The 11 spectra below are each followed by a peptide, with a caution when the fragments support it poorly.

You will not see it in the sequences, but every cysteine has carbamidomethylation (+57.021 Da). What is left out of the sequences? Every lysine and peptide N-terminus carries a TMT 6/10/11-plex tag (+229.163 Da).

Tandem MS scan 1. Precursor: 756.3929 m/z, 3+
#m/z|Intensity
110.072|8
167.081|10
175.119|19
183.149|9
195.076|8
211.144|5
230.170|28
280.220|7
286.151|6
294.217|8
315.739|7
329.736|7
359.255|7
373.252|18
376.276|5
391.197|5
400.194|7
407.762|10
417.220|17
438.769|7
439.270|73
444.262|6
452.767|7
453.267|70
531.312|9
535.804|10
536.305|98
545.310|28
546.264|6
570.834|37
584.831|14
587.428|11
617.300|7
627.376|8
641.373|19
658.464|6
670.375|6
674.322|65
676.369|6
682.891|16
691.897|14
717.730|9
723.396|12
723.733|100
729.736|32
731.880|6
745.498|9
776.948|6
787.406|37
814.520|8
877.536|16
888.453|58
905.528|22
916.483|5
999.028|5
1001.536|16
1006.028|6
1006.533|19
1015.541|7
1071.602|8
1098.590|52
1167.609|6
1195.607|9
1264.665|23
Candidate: KASCPS(+79.97)PLTIGAENQR, probability 99%
Precursor neutral mass: 2266.157 Da
Annotation: [(175.119, "y1"), (417.220, "y3"), (546.264, "y4"), (617.300, "y5"), (674.322, "y6"), (787.406, "y7"), (888.453, "y8"), (1001.536, "y9"), (1098.590, "y10"), (587.428, "b1"), (294.217, "b1²⁺"), (658.464, "b2"), (329.736, "b2²⁺"), (745.498, "b3"), (373.252, "b3²⁺"), (905.528, "b4"), (453.267, "b4²⁺"), (286.151, "y2-NH3"), (400.194, "y3-NH3"), (1167.609, "y11-H3PO4"), (1264.665, "y12-H3PO4"), (444.262, "b4-H2O²⁺"), (1071.602, "b6-H3PO4"), (536.305, "b6-H3PO4²⁺"), (584.831, "b7-H3PO4²⁺"), (641.373, "b8-H3PO4²⁺"), (691.897, "b9-H3PO4²⁺"), (731.880, "b9-H2O²⁺"), (776.948, "b11-H3PO4²⁺"), (877.536, "a4"), (723.733, "p-H3PO4³⁺"), (183.149, "int. PL-CO"), (211.144, "int. PL"), (230.170, "whole tag")]

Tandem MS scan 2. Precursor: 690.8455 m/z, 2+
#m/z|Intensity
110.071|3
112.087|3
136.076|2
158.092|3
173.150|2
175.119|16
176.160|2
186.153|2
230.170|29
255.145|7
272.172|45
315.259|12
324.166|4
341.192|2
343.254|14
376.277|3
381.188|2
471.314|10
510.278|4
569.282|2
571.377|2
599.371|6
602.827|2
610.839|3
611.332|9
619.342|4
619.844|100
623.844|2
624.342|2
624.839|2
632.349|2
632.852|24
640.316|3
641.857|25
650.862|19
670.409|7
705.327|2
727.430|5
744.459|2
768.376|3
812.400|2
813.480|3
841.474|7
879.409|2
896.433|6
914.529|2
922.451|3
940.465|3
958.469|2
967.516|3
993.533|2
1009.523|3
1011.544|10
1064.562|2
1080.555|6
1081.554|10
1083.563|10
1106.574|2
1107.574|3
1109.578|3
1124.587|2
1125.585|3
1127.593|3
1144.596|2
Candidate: IQQAGNTS(+79.97)PR, probability 99%
Precursor neutral mass: 1379.676 Da
Annotation: [(175.119, "y1"), (272.172, "y2"), (343.254, "b1"), (471.314, "b2"), (599.371, "b3"), (670.409, "b4"), (727.430, "b5"), (841.474, "b6"), (158.092, "y1-NH3"), (255.145, "y2-NH3"), (341.192, "y3-H3PO4"), (812.400, "y8-H3PO4"), (940.465, "y9-H3PO4"), (1011.544, "b8-H3PO4"), (315.259, "a1"), (571.377, "a3"), (813.480, "a6"), (641.857, "p-H3PO4²⁺"), (112.087, "immonium R-NH3"), (230.170, "whole tag")]

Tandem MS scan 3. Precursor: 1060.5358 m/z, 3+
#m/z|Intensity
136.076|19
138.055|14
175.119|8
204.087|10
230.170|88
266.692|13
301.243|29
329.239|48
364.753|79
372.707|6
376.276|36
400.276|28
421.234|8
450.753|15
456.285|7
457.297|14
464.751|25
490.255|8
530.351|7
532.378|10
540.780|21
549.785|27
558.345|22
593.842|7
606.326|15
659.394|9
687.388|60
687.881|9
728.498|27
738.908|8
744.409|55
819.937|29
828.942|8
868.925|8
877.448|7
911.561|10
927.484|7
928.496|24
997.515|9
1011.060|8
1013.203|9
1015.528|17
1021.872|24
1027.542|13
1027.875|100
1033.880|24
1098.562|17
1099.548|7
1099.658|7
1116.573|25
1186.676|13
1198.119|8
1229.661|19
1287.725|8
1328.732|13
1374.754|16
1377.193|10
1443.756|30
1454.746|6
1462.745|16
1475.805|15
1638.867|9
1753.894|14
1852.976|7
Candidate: VAGTEGPSSTLVDYTSTSSTGGS(+79.97)PVRK, probability 98%
Precursor neutral mass: 3178.586 Da
Annotation: [(376.276, "y1"), (532.378, "y2"), (266.692, "y2²⁺"), (728.498, "y4"), (364.753, "y4²⁺"), (868.925, "y14²⁺"), (329.239, "b1"), (400.276, "b2"), (457.297, "b3"), (558.345, "b4"), (687.388, "b5"), (744.409, "b6"), (928.496, "b8"), (1015.528, "b9"), (1116.573, "b10"), (1229.661, "b11"), (1328.732, "b12"), (1443.756, "b13"), (911.561, "y7-H3PO4"), (456.285, "y7-H3PO4²⁺"), (1186.676, "y10-H3PO4"), (593.842, "y10-H3PO4²⁺"), (1287.725, "y11-H3PO4"), (1374.754, "y12-H3PO4"), (687.881, "y12-H3PO4²⁺"), (1475.805, "y13-H3PO4"), (1638.867, "y14-H3PO4"), (819.937, "y14-H3PO4²⁺"), (1753.894, "y15-H3PO4"), (877.448, "y15-H3PO4²⁺"), (1852.976, "y16-H3PO4"), (1198.119, "y22-H3PO4²⁺"), (1377.193, "y26-H3PO4²⁺"), (997.515, "b9-H2O"), (1098.562, "b10-H2O"), (301.243, "a1"), (530.351, "a4"), (659.394, "a5"), (1027.875, "p-H3PO4³⁺"), (136.076, "immonium Y"), (230.170, "whole tag")]

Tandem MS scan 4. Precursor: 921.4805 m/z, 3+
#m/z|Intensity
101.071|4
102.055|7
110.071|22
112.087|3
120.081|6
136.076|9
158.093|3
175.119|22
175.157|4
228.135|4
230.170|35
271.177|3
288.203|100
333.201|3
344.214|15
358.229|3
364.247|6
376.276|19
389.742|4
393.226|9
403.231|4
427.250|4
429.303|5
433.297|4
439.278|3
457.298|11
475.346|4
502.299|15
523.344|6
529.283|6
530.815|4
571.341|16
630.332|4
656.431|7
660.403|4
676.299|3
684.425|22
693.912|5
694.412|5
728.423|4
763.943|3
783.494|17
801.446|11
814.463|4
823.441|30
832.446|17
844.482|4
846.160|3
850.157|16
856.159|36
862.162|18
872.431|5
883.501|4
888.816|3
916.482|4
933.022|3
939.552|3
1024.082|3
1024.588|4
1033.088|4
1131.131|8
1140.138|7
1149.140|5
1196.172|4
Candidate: NLNLVSS(+79.97)TAS(+79.97)IKDLADVDLR, probability 60%; NLNLVS(+79.97)STAS(+79.97)IKDLADVDLR, probability 35%
Precursor neutral mass: 2761.420 Da
Annotation for the first candidate: [(175.119, "y1"), (288.203, "y2"), (403.231, "y3"), (502.299, "y4"), (801.446, "y7"), (916.482, "y8"), (693.912, "y10²⁺"), (344.214, "b1"), (457.298, "b2"), (571.341, "b3"), (684.425, "b4"), (783.494, "b5"), (158.093, "y1-NH3"), (271.177, "y2-NH3"), (728.423, "y11-H3PO4²⁺"), (763.943, "y12-H3PO4²⁺"), (814.463, "y13-H3PO4²⁺"), (939.552, "b7-H3PO4"), (429.303, "a2"), (656.431, "a4"), (888.816, "p-H3PO4³⁺"), (228.135, "int. LN"), (112.087, "immonium R-NH3"), (230.170, "whole tag"), (694.412, "y10²⁺ 13C")]

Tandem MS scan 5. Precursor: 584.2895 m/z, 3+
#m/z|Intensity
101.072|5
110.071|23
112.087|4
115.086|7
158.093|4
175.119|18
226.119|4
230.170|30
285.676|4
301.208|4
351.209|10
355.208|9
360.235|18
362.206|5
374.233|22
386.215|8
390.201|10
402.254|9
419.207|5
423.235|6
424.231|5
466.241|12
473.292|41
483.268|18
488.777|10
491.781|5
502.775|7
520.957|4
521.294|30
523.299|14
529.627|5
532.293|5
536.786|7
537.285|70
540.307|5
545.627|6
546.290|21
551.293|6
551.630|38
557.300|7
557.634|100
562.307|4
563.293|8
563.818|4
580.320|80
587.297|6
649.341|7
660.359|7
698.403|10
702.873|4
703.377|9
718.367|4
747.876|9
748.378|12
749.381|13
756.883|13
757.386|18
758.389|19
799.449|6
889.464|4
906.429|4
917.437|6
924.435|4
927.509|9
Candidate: CKPCS(+79.97)PPPGGR, probability 99%
Precursor neutral mass: 1749.847 Da
Annotation: [(175.119, "y1"), (386.215, "y4"), (483.268, "y5"), (580.320, "y6"), (390.201, "b1"), (374.233, "b2²⁺"), (502.775, "b4²⁺"), (158.093, "y1-NH3"), (466.241, "y5-NH3"), (563.293, "y6-NH3"), (649.341, "y7-H3PO4"), (906.429, "y9-H3PO4"), (537.285, "b5-H3PO4²⁺"), (362.206, "a1"), (551.630, "p-H3PO4³⁺"), (112.087, "immonium R-NH3"), (230.170, "whole tag")]

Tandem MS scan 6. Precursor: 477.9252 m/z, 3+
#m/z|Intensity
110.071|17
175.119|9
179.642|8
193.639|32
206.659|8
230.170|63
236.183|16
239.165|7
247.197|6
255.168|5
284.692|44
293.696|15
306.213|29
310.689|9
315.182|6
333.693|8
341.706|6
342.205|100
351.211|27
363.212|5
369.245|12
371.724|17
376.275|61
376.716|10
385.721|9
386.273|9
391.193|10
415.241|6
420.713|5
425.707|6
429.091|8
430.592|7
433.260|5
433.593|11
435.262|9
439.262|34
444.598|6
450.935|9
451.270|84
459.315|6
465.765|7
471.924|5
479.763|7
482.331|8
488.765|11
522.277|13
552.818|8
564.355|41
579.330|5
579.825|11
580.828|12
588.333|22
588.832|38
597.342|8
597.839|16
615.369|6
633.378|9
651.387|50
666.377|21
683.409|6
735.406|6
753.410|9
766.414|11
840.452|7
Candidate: RLS(+79.97)DSSTK, probability 99%
Precursor neutral mass: 1430.754 Da
Annotation: [(376.275, "y1"), (239.165, "y2²⁺"), (564.355, "y3"), (651.387, "y4"), (766.414, "y5"), (386.273, "b1"), (193.639, "b1²⁺"), (391.193, "b4²⁺"), (459.315, "y2-H2O"), (633.378, "y4-H2O"), (482.331, "b2-NH3"), (284.692, "b3-H3PO4²⁺"), (683.409, "b4-H3PO4"), (342.205, "b4-H3PO4²⁺"), (385.721, "b5-H3PO4²⁺"), (425.707, "b5-H2O²⁺"), (479.763, "b7-H3PO4²⁺"), (471.924, "p-H2O³⁺"), (230.170, "whole tag")]

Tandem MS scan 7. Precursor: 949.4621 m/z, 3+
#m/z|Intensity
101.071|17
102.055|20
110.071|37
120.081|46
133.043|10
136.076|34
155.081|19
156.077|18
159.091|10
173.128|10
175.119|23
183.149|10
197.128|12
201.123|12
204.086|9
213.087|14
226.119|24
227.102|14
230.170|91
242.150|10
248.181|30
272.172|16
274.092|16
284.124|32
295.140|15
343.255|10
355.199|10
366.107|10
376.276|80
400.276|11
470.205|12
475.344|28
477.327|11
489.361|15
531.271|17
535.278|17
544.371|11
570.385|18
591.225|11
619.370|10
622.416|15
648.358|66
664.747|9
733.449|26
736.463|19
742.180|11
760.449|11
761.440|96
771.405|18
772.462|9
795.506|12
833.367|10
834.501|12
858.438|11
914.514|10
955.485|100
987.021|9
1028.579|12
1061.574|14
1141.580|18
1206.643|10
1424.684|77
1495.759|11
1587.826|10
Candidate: SMSLIPTS(+79.97)PQAPGEWPSPEELGAR, probability 75%; SMSLIPT(+79.97)SPQAPGEWPSPEELGAR, probability 15%
Precursor neutral mass: 2845.364 Da
Annotation for the first candidate: [(175.119, "y1"), (771.405, "y7"), (858.438, "y8"), (955.485, "y9"), (1141.580, "y10"), (1424.684, "y13"), (535.278, "b3"), (648.358, "b4"), (761.440, "b5"), (1028.579, "b8-H3PO4"), (733.449, "a5"), (226.119, "int. APG"), (242.150, "int. LGA"), (284.124, "int. PGE"), (366.107, "int. PTS(+79.97)"), (470.205, "int. PGEW"), (101.071, "immonium Q"), (102.055, "immonium E"), (159.091, "immonium W"), (230.170, "whole tag")]

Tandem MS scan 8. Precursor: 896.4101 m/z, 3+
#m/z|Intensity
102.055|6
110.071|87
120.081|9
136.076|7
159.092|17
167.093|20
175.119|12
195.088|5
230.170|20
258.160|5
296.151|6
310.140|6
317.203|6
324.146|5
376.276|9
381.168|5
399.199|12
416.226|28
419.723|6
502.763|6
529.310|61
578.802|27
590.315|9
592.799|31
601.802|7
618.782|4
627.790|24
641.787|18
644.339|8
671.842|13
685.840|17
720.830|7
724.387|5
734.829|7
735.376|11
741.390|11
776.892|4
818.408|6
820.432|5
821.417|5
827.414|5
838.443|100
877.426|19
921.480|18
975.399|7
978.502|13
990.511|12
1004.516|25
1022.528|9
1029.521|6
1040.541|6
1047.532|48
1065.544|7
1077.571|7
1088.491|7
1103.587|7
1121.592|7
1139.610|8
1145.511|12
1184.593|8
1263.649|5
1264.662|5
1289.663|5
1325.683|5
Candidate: SFGS(+79.97)GTELGHWVTT(+79.97)PPDIPGSR, probability 55%; SFGSGT(+79.97)ELGHWVTT(+79.97)PPDIPGSR, probability 25%; S(+79.97)FGSGTELGHWVTT(+79.97)PPDIPGSR, probability 15%
Precursor neutral mass: 2686.208 Da
Annotation for the first candidate: [(175.119, "y1"), (416.226, "y4"), (529.310, "y5"), (644.339, "y6"), (741.390, "y7"), (838.443, "y8"), (419.723, "y8²⁺"), (317.203, "b1"), (975.399, "b7"), (1088.491, "b8"), (1145.511, "b9"), (641.787, "b10²⁺"), (734.829, "b11²⁺"), (399.199, "y4-NH3"), (820.432, "y8-H2O"), (821.417, "y8-NH3"), (921.480, "y9-H3PO4"), (1022.528, "y10-H3PO4"), (1121.592, "y11-H3PO4"), (590.315, "b4-H3PO4"), (877.426, "b7-H3PO4"), (990.511, "b8-H3PO4"), (1047.532, "b9-H3PO4"), (1184.593, "b10-H3PO4"), (592.799, "b10-H3PO4²⁺"), (685.840, "b11-H3PO4²⁺"), (735.376, "b12-H3PO4²⁺"), (167.093, "int. GH-CO"), (195.088, "int. GH"), (296.151, "int. HW-CO"), (310.140, "int. PPD"), (324.146, "int. HW"), (381.168, "int. GHW"), (102.055, "immonium E"), (110.071, "immonium H"), (120.081, "immonium F"), (159.092, "immonium W"), (230.170, "whole tag")]

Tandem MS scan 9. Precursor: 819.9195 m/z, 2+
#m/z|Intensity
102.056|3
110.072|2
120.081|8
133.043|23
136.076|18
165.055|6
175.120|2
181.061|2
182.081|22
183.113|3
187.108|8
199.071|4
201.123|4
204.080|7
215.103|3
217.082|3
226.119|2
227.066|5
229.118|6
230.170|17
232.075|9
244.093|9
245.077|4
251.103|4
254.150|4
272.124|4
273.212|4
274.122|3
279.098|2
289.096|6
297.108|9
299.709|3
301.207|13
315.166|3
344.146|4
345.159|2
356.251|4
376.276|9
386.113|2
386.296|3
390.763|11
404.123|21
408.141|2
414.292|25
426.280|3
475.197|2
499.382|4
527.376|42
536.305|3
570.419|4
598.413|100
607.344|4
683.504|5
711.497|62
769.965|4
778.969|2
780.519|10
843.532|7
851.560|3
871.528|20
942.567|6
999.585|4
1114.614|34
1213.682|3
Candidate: ALLAICAGDVEDY, probability 99%
Precursor neutral mass: 1637.824 Da
Annotation: [(182.081, "y1"), (297.108, "y2"), (301.207, "b1"), (414.292, "b2"), (527.376, "b3"), (598.413, "b4"), (711.497, "b5"), (871.528, "b6"), (942.567, "b7"), (999.585, "b8"), (1114.614, "b9"), (1213.682, "b10"), (279.098, "y2-H2O"), (408.141, "y3-H2O"), (273.212, "a1"), (386.296, "a2"), (499.382, "a3"), (570.419, "a4"), (683.504, "a5"), (843.532, "a6"), (187.108, "int. DV-CO"), (201.123, "int. VE-CO"), (204.080, "int. CA-CO"), (215.103, "int. DV"), (217.082, "int. ED-CO"), (227.066, "int. ED-H2O"), (229.118, "int. VE"), (232.075, "int. CA"), (244.093, "int. AGD"), (245.077, "int. ED"), (272.124, "int. GDV"), (274.122, "int. IC"), (289.096, "int. CAG"), (344.146, "int. DVE"), (345.159, "int. AIC"), (404.123, "int. CAGD"), (102.056, "immonium E"), (133.043, "immonium C(cam)"), (136.076, "immonium Y"), (230.170, "whole tag")]

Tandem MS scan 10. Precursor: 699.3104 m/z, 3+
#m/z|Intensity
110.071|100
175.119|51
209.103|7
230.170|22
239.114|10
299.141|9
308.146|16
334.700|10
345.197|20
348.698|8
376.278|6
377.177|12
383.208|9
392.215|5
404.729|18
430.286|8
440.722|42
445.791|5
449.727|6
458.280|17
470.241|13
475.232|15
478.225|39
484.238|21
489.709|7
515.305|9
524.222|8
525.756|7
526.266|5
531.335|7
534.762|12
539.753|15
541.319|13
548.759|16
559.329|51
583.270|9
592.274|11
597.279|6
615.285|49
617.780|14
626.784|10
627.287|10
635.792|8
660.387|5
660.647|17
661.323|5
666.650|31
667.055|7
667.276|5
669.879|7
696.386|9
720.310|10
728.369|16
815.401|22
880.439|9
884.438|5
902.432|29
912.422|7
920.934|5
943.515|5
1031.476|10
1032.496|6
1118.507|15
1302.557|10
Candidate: DLTHS(+79.97)DSESSLHTSDR, probability 99%
Precursor neutral mass: 2094.909 Da
Annotation: [(175.119, "y1"), (377.177, "y3"), (478.225, "y4"), (615.285, "y5"), (308.146, "y5²⁺"), (728.369, "y6"), (815.401, "y7"), (902.432, "y8"), (1031.476, "y9"), (1118.507, "y10"), (345.197, "b1"), (458.280, "b2"), (559.329, "b3"), (696.386, "b4"), (348.698, "b4²⁺"), (489.709, "b6²⁺"), (597.279, "y5-H2O"), (299.141, "y5-H2O²⁺"), (1302.557, "y12-H3PO4"), (720.310, "y13-H3PO4²⁺"), (541.319, "b3-H2O"), (383.208, "b5-H3PO4²⁺"), (880.439, "b6-H3PO4"), (440.722, "b6-H3PO4²⁺"), (484.238, "b7-H3PO4²⁺"), (524.222, "b7-H2O²⁺"), (548.759, "b8-H3PO4²⁺"), (592.274, "b9-H3PO4²⁺"), (635.792, "b10-H3PO4²⁺"), (912.422, "b15-H3PO4²⁺"), (430.286, "a2"), (531.335, "a3"), (666.650, "p-H3PO4³⁺"), (239.114, "int. TH"), (110.071, "immonium H"), (230.170, "whole tag")]

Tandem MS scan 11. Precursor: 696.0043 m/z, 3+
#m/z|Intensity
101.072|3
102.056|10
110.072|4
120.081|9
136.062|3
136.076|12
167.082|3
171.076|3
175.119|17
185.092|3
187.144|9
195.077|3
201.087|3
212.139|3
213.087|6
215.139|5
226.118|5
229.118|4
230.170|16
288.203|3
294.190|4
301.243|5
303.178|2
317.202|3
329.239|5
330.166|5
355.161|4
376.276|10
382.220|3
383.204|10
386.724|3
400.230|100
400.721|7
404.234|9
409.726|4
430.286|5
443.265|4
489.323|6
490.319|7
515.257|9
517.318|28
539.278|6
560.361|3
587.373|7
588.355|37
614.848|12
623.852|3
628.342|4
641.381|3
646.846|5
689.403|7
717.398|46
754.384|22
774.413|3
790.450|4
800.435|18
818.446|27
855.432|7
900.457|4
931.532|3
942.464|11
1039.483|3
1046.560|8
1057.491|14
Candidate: SSLAETLDSTGS(+79.97)LDPQR, probability 95%
Precursor neutral mass: 2084.991 Da
Annotation: [(175.119, "y1"), (303.178, "y2"), (400.230, "y3"), (515.257, "y4"), (628.342, "y5"), (317.202, "b1"), (404.234, "b2"), (517.318, "b3"), (588.355, "b4"), (717.398, "b5"), (818.446, "b6"), (931.532, "b7"), (1046.560, "b8"), (382.220, "y3-H2O"), (383.204, "y3-NH3"), (754.384, "y7-H3PO4"), (855.432, "y8-H3PO4"), (942.464, "y9-H3PO4"), (1057.491, "y10-H3PO4"), (800.435, "b6-H2O"), (489.323, "a3"), (560.361, "a4"), (689.403, "a5"), (790.450, "a6"), (185.092, "int. DP-CO"), (187.144, "int. TL-CO"), (201.087, "int. AE"), (213.087, "int. DP"), (215.139, "int. TL"), (226.118, "int. PQ"), (229.118, "int. LD"), (330.166, "int. TLD"), (101.072, "immonium Q"), (102.056, "immonium E"), (230.170, "whole tag")]

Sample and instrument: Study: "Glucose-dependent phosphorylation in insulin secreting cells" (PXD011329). This sample is of Rattus norvegicus origin. Digestion protease: trypsin. Data acquired on LTQ Orbitrap Elite.